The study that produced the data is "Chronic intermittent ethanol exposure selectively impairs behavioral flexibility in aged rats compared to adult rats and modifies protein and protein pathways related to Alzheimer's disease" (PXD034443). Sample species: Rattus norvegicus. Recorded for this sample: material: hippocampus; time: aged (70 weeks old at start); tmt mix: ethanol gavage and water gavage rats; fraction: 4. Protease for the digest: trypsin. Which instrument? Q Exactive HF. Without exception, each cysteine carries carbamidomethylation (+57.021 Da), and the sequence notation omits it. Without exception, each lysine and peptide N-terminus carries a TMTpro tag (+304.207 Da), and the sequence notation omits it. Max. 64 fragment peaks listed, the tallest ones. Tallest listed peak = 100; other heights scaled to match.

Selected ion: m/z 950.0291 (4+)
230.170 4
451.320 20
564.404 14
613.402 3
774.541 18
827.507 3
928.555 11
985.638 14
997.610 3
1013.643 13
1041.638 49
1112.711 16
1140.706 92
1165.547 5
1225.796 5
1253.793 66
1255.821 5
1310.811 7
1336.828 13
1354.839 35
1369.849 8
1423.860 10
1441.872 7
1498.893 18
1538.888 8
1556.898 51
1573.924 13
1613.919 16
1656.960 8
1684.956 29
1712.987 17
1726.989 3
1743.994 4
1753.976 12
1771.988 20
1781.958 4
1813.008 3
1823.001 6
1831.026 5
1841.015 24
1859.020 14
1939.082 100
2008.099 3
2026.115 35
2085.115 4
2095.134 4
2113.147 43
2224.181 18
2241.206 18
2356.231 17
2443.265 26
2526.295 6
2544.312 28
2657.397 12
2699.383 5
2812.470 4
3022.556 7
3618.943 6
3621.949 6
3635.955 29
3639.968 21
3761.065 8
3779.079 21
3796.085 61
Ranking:
1. RPTPATLVLTSDQSSPEVDEDRIPNPLLK (prob. 99%)
Modified residues: only the fixed ones
Chemical formula: C154[13C]14H280N40[15N]4O54
Theoretical neutral mass: 3796.0868 Da
Precursor error: +0.1 ppm
Matched intensity: 81%
Bond coverage: 20 of 28
Protein: Protein phosphatase 1 regulatory subunit 1A (Ppp1r1a, P19103)
Protein positions: 33-61
Taxon: Rattus norvegicus
Residues the ladder does not order: R1-A5, P16-E17, D21-R22, P24-N25, P26-L27
Assigned peaks: 1939.082 -> y14, 1140.706 -> b8, 1253.793 -> b9, 1556.898 -> b12, 1041.638 -> b7, 2113.147 -> y16, 2026.115 -> y15, 1354.839 -> b10, 1684.956 -> b13, 2544.312 -> y20, 2443.265 -> y19, 1841.015 -> b15-H2O, 1771.988 -> b14, 451.320 -> y1, 2241.206 -> y17, 1498.893 -> y10, 774.541 -> y4, 2224.181 -> y17-NH3, 1712.987 -> y12, 2356.231 -> y18, 1112.711 -> a8, 1613.919 -> y11, 985.638 -> y6, 564.404 -> y2, 1859.020 -> b15, 1336.828 -> b10-H2O, 1013.643 -> a7, 2657.397 -> y21, 1753.976 -> b14-H2O, 928.555 -> b6, 1423.860 -> b11-H2O, 1538.888 -> b12-H2O, 1369.849 -> y9, 1656.960 -> a13, 1441.872 -> b11, 1831.026 -> a15, 2699.383 -> b22, 1225.796 -> a9, 1743.994 -> a14, 2095.134 -> y16-H2O, 2085.115 -> b17, 2812.470 -> b23, 2008.099 -> y15-H2O, 827.507 -> b5